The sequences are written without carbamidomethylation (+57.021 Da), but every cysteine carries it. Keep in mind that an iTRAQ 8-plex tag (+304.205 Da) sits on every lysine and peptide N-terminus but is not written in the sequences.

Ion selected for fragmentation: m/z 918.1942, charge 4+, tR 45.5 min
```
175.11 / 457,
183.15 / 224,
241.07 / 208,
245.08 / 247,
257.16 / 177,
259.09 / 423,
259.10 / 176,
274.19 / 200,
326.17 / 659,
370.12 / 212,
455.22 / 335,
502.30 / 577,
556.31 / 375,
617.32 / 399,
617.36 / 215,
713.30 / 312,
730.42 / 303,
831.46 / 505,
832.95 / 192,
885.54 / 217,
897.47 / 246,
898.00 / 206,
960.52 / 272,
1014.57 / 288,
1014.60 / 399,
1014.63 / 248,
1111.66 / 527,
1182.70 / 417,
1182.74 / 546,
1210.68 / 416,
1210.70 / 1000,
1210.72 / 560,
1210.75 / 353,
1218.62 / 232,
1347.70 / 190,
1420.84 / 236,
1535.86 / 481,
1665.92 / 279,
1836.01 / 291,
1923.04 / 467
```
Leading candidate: VREPVEPVPLDEEEISAEEEEETIDEVVR
Match probability: 0.90
Alternatives: none found
Mods: only the fixed ones
Molecular formula: C150[13C]7H253N38[15N]O61
Monoisotopic mass: 3668.8099 Da
Mass error: -16.9 ppm
Explained intensity: 51%
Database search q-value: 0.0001
Protein match: Sigma 54 modulation/S30EA ribosomal protein C-terminal domain-containing protein (Ahy_A10g048942, A0A445B6D1)
Protein positions: 191-219
Neutral mass: 3668.748 Da
Ion assignments:
ion	m/z
y2	274.19
y4	502.30
y5	617.32
y6	730.42
y7	831.46
b5	885.54
b6	1014.60
b7	1111.66
b7(2+)	556.31
b8	1210.70
b10	1420.84
b11	1535.86
b12(2+)	832.95
b13(2+)	897.47
y2-NH3	257.16
a8	1182.70
internal DE	245.08
internal EPV	326.17

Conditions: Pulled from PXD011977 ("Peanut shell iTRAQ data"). Sample from Arachis hypogaea. The sample was digested using trypsin. Instrument = TripleTOF 5600.